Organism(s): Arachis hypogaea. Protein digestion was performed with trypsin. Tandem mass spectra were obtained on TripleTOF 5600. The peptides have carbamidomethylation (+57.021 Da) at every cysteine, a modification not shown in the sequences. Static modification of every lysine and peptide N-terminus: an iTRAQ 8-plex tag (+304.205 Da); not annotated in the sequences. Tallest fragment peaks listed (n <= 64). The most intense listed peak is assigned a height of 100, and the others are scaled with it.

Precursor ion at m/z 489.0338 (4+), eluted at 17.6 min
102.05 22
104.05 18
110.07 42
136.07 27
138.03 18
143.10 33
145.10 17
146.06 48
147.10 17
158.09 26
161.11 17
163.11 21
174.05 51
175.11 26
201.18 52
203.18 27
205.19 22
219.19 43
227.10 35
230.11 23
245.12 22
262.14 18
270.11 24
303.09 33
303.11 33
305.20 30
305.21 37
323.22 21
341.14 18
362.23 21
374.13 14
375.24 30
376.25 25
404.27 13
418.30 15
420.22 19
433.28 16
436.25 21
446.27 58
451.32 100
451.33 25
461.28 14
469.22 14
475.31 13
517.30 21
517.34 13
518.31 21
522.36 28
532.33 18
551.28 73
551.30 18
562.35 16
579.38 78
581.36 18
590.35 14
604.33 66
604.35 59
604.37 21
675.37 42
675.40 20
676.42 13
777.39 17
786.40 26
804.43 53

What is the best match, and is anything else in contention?
MDPELENQIGAK (98%)

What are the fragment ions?
436.25 is b1, 451.32 is y1, 522.36 is y2, 551.28 is b2, 562.35 is y3-NH3, 579.38 is y3, 777.39 is b4

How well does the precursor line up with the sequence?
The m/z calculates to 489.0197, so the error is +28.8 ppm.

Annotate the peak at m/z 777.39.
m/z 777.39 is labelled b4, which refers to the first 4 residues (MDPE), charge 1+.

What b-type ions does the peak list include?
b1, b2 and b4.